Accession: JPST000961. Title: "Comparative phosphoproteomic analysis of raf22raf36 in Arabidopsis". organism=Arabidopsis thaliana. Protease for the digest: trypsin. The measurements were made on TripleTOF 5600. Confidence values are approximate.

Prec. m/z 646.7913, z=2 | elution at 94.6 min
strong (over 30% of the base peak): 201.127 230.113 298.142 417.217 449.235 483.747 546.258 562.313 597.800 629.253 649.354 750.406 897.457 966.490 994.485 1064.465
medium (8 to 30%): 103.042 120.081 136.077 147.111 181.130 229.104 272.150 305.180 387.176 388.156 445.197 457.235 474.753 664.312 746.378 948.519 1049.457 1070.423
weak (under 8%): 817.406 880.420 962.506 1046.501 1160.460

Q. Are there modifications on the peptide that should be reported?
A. Yes, modified as follows: phosphorylation on S3.

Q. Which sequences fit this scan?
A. DLS(+79.97)FTSIGSSAK, probability 0.99

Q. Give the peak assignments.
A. 120.081 imm(F); 147.111 y1; 201.127 a2; 298.142 b3-H3PO4; 305.180 y3; 449.235 y5; 483.747 y10-H3PO4 2+; 546.258 b5-H3PO4; 562.313 y6; 597.800 parent-H3PO4 2+; 649.354 y7; 746.378 b7-H3PO4; 750.406 y8; 897.457 y9; 966.490 y10-H3PO4; 1064.465 y10

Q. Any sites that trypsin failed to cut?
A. Missed sites: 0.

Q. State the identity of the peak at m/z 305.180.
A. The peak at m/z 305.180 comes from y3, that is, the last 3 residues (SAK), charge 1+.